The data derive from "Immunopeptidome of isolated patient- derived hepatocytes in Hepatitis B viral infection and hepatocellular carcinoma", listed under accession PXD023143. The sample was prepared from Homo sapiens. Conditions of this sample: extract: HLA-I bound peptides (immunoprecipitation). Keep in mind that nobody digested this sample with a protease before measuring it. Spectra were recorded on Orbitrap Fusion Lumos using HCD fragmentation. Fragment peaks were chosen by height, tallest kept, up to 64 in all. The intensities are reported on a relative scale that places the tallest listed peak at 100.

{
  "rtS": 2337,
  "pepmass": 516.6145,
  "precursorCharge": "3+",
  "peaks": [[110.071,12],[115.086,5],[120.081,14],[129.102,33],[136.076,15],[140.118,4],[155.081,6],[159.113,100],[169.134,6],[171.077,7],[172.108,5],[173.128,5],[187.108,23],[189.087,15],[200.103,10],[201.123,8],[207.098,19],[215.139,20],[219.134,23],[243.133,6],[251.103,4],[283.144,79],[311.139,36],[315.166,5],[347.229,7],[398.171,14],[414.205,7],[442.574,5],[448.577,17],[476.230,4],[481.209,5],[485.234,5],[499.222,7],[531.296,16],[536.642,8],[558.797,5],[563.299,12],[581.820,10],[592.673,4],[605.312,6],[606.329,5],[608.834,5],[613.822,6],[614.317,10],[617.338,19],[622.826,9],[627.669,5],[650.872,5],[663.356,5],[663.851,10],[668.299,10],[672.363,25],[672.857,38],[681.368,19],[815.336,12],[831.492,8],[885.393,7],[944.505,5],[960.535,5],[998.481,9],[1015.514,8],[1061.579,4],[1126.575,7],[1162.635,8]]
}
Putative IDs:
* SVQATTENKELKTV (99%)
Modifications: none; Formula: C65H114N18O25; Calculated monoisotopic mass: 1546.8203 Da; Precursor mass error: +0.9 ppm; Share of listed intensity explained: 38%; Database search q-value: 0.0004
Annotated peaks: 159.113 a2, 187.108 b2, 201.123 y2-H2O, 219.134 y2, 315.166 b3, 347.229 y3, 531.296 y9²⁺, 581.820 y10²⁺, 617.338 y11²⁺, 672.363 y12-H2O²⁺, 672.857 y12-NH3²⁺, 681.368 y12²⁺, 831.492 y7, 960.535 y8, 1061.579 y9, 1162.635 y10